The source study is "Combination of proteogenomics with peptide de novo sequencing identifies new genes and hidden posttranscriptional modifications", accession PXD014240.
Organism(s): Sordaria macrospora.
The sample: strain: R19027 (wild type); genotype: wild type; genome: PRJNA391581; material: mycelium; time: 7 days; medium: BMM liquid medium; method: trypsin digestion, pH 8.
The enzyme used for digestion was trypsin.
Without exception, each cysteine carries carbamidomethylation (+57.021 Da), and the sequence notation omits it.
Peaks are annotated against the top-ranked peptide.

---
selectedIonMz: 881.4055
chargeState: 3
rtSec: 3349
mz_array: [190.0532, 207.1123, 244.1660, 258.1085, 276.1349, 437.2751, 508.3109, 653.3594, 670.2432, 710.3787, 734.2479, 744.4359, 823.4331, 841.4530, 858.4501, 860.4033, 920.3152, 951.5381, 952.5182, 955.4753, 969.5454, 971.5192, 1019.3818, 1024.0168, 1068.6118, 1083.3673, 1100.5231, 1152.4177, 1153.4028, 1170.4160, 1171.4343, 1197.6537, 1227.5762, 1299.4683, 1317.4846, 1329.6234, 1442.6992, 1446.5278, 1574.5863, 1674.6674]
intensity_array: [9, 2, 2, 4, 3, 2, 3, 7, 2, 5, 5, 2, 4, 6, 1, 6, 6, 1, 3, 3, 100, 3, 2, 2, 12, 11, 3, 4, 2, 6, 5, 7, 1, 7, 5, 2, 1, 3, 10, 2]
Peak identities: {"744.4359": "y7", "969.5454": "y9", "1068.6118": "y10", "1197.6537": "y11", "190.0532": "b1", "734.2479": "b5", "920.3152": "b6", "1170.4160": "b8", "1317.4846": "b9", "1574.5863": "b11", "951.5381": "y9-H2O", "952.5182": "y9-NH3", "670.2432": "b5-CH4SO", "1019.3818": "b7-CH4SO", "1152.4177": "b8-H2O", "1299.4683": "b9-H2O", "258.1085": "internal QE", "276.1349": "internal FQ"}
Peptide candidates:
1) (ac)-M(ox)YDEHWYSFQEVPQSRPSAVK (prob. 99%)
Matched intensity: 71% | Bond coverage: 9 of 20 | Source protein: Conserved oligomeric Golgi complex subunit 3 (SMACR_03707, A0A8S9A035) | Position in protein: 1-21 | Neutral mass: 2641.195 Da | Residues whose order the peaks leave open: Y2-H5, Y7-S8, P13-Q14, S15-K21